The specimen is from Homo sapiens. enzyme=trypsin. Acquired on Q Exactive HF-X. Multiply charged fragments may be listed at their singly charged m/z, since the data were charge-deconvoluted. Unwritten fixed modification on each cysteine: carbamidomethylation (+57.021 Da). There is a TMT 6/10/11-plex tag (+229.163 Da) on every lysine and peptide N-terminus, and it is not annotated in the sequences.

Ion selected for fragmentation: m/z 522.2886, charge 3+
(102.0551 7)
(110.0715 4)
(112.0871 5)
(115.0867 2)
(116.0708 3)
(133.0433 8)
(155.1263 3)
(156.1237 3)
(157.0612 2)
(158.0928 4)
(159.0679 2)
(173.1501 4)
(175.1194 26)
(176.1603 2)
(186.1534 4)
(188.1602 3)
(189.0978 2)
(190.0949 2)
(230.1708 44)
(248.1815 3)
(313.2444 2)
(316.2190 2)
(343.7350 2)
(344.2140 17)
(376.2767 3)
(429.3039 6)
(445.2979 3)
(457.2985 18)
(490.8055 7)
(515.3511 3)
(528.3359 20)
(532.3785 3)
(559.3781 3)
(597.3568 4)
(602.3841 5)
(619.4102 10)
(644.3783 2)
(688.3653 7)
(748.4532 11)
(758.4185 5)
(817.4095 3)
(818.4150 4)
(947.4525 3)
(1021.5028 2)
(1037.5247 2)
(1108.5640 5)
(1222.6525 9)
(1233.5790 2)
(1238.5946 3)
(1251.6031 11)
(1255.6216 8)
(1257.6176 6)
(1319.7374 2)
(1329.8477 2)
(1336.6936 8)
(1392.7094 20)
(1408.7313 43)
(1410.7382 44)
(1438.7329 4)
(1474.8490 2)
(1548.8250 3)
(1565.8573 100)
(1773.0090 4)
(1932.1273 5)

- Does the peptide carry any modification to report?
  No, none to report.

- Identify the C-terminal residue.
  Arginine, written R.

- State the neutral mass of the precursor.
  (m/z − 1.00728) × 3 = 1563.844 Da.

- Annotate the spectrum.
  [(102.0551, "immonium E"), (112.0871, "immonium R-NH3"), (133.0433, "immonium C(cam)"), (158.0928, "y1-NH3"), (175.1194, "y1"), (230.1708, "whole tag"), (316.2190, "a1"), (344.2140, "b1"), (429.3039, "a2"), (457.2985, "b2"), (515.3511, "y2-NH3"), (528.3359, "b3"), (532.3785, "y2"), (602.3841, "y3-NH3"), (619.4102, "y3"), (688.3653, "b4"), (748.4532, "y4"), (817.4095, "b5"), (1037.5247, "y6"), (1108.5640, "y7")]

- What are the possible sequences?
  1. NLACEESKR (confidence 99%)

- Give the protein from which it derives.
  Structural maintenance of chromosomes protein 2 (SMC2, O95347), residues 323 to 331.

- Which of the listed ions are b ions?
  b1, b2, b3, b4 and b5.

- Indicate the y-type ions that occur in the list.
  y1, y2, y3, y4, y6 and y7.

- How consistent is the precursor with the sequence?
  Computed m/z 522.2888, giving -0.3 ppm error.